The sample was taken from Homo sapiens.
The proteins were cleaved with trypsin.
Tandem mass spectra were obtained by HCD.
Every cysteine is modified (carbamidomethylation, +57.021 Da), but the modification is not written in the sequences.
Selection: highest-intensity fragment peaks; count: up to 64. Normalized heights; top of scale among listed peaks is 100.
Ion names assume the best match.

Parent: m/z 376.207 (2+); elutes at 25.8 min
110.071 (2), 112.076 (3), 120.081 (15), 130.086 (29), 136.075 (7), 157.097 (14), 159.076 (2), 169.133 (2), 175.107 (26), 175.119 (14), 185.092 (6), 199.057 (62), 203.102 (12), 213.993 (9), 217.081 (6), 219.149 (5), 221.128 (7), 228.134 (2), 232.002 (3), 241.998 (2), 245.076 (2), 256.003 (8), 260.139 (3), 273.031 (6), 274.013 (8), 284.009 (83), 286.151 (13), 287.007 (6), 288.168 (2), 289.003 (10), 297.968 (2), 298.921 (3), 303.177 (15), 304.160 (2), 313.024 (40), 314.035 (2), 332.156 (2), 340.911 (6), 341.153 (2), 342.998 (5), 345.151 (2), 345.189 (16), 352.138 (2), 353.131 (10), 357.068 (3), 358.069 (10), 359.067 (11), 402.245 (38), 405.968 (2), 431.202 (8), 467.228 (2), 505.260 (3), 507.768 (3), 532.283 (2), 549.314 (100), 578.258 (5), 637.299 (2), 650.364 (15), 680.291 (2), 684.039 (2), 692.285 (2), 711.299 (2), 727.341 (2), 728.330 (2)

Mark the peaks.
y4 at 549.314, y3 at 402.245, a2 at 175.107, y2 at 303.177, immonium F at 120.081, y5 at 650.364, y1 at 175.119, y2-NH3 at 286.151, b2 at 203.102, b2-H2O at 185.092, y4-NH3 at 532.283

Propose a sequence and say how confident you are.
1. TTFVQR	0.99

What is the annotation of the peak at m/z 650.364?
The ion at m/z 650.364 is y5, corresponding to the last 5 residues (TFVQR), charge 1+.

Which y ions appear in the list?
y1, y2, y3, y4 and y5.

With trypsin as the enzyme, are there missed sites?
None present.

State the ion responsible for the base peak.
m/z 549.314 is y4: the last 4 residues (FVQR), charge 1+.